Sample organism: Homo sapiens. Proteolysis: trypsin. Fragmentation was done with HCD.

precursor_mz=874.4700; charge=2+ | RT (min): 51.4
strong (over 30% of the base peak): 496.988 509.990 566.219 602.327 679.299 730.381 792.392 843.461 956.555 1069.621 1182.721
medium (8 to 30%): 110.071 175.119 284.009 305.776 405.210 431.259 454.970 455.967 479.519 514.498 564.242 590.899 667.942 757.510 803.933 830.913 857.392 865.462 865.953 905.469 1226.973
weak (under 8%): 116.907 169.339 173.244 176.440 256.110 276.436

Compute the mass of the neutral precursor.
Take the m/z, subtract 1.00728, multiply what remains by 2, and you get 1746.925 Da.

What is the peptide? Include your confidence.
[Acetyl]-VGDDHLLLLQGEQLR
Match confidence: almost certain
Other possibilities: none found

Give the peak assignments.
m/z 1069.62: y9
m/z 843.46: y7
m/z 956.56: y8
m/z 679.30: b6
m/z 566.22: b5
m/z 1182.72: y10
m/z 730.38: y6
m/z 792.39: b7
m/z 602.33: y5
m/z 905.47: b8
m/z 865.46: parent-H2O++
m/z 110.07: imm(H)
m/z 803.93: y14++
m/z 865.95: parent-NH3++
m/z 175.12: y1

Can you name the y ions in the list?
y1, y5, y6, y7, y8, y9, y10 and y14.

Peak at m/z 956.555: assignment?
The ion y8 accounts for m/z 956.555: the last 8 residues (LLQGEQLR), charge 1+.

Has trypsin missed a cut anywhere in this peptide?
No, none.